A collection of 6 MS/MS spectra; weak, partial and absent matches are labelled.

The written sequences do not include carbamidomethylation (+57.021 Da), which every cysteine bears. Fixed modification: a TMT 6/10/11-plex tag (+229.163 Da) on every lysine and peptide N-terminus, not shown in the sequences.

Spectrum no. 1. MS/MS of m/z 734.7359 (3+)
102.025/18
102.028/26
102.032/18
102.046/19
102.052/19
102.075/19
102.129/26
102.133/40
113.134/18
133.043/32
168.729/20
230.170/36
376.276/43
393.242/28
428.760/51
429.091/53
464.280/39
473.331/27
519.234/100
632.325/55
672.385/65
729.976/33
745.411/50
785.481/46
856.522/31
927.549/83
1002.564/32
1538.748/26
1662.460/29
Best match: LGNTGIAALCSGLLLPSCR, highly likely
Monoisotopic mass: 2201.1863 Da
Cleavages seen: 8 of 18
Protein: Ribonuclease inhibitor (Rnh1, P29315)
Protein positions: 234-252
Stretches of unproven order: L1-G5, L9-C10, S11-L13, P16-R19
What each peak is:
133.04,imm. C(cam)
230.17,intact tag
519.23,y4
632.33,y5
672.39,b5
745.41,y6
785.48,b6
856.52,b7
927.55,b8
1002.56,y9

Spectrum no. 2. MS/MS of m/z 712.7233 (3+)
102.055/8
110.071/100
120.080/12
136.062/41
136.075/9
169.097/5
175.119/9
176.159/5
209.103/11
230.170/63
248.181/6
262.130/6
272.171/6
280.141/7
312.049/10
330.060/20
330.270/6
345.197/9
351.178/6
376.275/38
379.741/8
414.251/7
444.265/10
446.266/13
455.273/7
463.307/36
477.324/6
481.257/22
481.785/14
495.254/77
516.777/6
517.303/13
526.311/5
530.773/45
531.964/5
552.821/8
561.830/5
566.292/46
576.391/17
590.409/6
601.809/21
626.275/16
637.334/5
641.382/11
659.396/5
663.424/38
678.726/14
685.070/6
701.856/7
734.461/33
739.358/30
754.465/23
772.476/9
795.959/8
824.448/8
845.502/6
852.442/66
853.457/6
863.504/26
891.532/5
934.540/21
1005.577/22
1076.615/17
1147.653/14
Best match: S[Phospho]TQLLHAAAAEASLSK, highly likely or ST[Phospho]QLLHAAAAEASLSK, less likely
The peaks do not settle the modification site.
Monoisotopic mass: 2135.1393 Da
Cleavages seen: 13 of 15
Stretches of unproven order: S1-Q3
What each peak is for the leading candidate:
102.06,imm. E
110.07,imm. H
209.10,int. HA
230.17,intact tag
280.14,int. HAA
351.18,int. HAAA
376.28,y1
446.27,b6-H3PO4++
463.31,y2
481.79,b7-H3PO4++
495.25,b6++
517.30,b8-H3PO4++
530.77,b7++
552.82,b9-H3PO4++
566.29,b8++
576.39,y3
601.81,b9++
626.28,b3
637.33,b10++
641.38,b4-H3PO4
663.42,y4
701.86,b11++
734.46,y5
739.36,b4
754.47,b5-H3PO4
824.45,a5
852.44,b5
863.50,y6
891.53,b6-H3PO4
934.54,y7
1005.58,y8
1076.62,y9
1147.65,y10

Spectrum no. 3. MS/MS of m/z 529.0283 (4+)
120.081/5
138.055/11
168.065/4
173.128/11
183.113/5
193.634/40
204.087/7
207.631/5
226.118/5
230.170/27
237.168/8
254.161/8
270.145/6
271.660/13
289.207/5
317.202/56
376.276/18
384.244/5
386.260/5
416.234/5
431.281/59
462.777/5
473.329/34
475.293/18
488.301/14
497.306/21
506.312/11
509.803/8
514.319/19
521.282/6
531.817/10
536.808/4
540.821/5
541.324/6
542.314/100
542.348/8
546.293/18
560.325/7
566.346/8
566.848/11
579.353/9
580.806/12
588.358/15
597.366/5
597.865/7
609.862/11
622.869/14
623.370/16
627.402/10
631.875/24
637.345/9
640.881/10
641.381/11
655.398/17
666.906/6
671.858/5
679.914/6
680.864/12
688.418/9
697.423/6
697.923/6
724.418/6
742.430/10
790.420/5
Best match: SPQLSLS[Phospho]PRPTS[Phospho]PK, highly likely
Monoisotopic mass: 2112.0787 Da
Cleavages seen: 7 of 13
Protein: WIZ zinc finger (Wiz, A0A8I5ZPR7)
Protein positions: 1100-1113
Stretches of unproven order: P2-Q3, L6-S7, P8-S12
What each peak is:
226.12,int. PQ
230.17,intact tag
237.17,y2++
254.16,int. PR
289.21,a1
317.20,b1
376.28,y1
386.26,a2
473.33,y2
497.31,y7-H3PO4++
514.32,a3
542.31,b3
542.35,y3-H3PO4
546.29,y7++
580.81,y8-H3PO4++
627.40,a4
637.35,y9-H3PO4++
655.40,b4
680.86,y10-H3PO4++
724.42,b5-H2O
742.43,b5

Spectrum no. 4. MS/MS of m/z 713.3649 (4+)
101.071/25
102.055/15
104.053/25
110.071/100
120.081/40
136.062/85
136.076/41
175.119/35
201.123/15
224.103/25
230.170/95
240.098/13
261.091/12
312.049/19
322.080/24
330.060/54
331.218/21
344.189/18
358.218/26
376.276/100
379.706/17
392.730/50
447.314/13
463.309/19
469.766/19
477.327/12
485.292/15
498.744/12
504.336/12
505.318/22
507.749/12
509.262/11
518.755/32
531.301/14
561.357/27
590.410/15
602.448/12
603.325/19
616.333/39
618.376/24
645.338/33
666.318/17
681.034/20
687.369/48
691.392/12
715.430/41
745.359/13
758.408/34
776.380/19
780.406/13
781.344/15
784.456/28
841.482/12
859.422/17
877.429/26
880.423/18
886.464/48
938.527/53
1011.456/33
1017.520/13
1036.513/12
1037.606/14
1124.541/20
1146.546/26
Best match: TPGMAAQMEQQSLLVPGS[Phospho]PGGQK, almost certain
Monoisotopic mass: 2849.4222 Da
Cleavages seen: 13 of 22
Protein: Centrosomal protein 170B (Cep170b, D4A1G8)
Protein positions: 636-658
Stretches of unproven order: P2-G3, M8-E9, Q10-V15, P16-S18
What each peak is:
101.07,imm. Q
102.06,imm. E
104.05,imm. M
201.12,int. SL
230.17,intact tag
261.09,int. ME
322.08,int. PGS[Phospho]
331.22,b1
358.22,y5++
376.28,y1
392.73,y6-H3PO4++
469.77,y8-H3PO4++
485.29,b3
504.34,y2
518.76,y8++
561.36,y3
616.33,b4
618.38,y4
687.37,b5
715.43,y5
758.41,b6
780.41,y13-NH3++
784.46,y6-H3PO4
841.48,y7-H3PO4
886.46,b7
938.53,y8-H3PO4
1036.51,y8
1146.55,b9

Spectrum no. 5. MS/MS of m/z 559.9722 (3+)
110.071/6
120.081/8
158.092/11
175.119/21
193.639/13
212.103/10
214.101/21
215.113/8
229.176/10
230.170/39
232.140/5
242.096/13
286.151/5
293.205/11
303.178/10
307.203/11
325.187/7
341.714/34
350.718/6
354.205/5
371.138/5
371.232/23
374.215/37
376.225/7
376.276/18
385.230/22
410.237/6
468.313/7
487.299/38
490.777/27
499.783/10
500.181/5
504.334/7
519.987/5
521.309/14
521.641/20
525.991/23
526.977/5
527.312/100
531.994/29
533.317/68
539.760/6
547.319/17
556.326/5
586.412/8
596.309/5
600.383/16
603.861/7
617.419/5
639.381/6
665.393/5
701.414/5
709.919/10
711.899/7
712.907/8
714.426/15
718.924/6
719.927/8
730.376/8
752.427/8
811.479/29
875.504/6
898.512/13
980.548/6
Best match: RVQS[Phospho]SPNLLAAGR, highly likely
Monoisotopic mass: 1676.8926 Da
Cleavages seen: 11 of 12
Protein: Sorbin and SH3 domain-containing protein 2 (Sorbs2, O35413)
Protein positions: 24-36
Stretches of unproven order: V2-Q3
What each peak is:
158.09,y1-NH3
175.12,y1
193.64,b1++
212.10,int. PN
215.11,y2-NH3
230.17,intact tag
232.14,y2
286.15,y3-NH3
303.18,y3
307.20,b3++
325.19,int. PNL
341.71,b4-H3PO4++
374.22,y4
385.23,b5-H3PO4++
468.31,b2-NH3
487.30,y5
490.78,b7-H3PO4++
527.31,parent-H3PO4+++
539.76,b7++
547.32,b8-H3PO4++
596.31,b8++
600.38,y6
603.86,b9-H3PO4++
639.38,b10-H3PO4++
714.43,y7
811.48,y8
898.51,y9
980.55,b7-H3PO4

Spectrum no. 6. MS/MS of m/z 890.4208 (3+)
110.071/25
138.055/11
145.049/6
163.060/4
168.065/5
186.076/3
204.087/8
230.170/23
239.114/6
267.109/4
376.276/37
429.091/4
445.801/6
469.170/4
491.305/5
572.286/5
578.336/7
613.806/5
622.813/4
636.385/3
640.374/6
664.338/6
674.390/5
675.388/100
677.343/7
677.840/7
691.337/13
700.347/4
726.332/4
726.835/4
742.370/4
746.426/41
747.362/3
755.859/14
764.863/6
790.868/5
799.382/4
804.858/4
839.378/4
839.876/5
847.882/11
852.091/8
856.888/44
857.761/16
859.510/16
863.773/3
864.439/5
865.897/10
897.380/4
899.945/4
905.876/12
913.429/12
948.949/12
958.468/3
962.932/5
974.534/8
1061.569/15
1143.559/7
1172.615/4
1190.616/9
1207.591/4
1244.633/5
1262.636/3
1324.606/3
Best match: QRGS[Phospho]ETGSETHESDLAPSDK, more likely than not or QRGSET[Phospho]GSETHESDLAPSDK, less likely or QRGSETGS[Phospho]ETHESDLAPSDK, less likely
The peaks do not settle the modification site.
What each peak is for the leading candidate:
110.07,imm. H
230.17,intact tag
239.11,int. TH
267.11,int. HE
376.28,y1
469.17,int. HESD
491.31,y2
572.29,b9-H3PO4++
578.34,y3
622.81,b10-H3PO4++
640.37,b4-H3PO4
664.34,y10++
675.39,y4
691.34,b11-H3PO4++
746.43,y5
755.86,b12-H3PO4++
799.38,b13-H3PO4++
856.89,b14-H3PO4++
857.76,parent-H3PO4+++
859.51,y6
905.88,b14++
913.43,b15-H3PO4++
948.95,b16-H3PO4++
974.53,y7
1061.57,y8
1143.56,b9-H3PO4
1190.62,y9

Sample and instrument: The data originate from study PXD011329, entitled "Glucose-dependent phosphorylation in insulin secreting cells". Sampled organism(s): Rattus norvegicus. Cleavage enzyme: trypsin. Data were collected on LTQ Orbitrap Elite.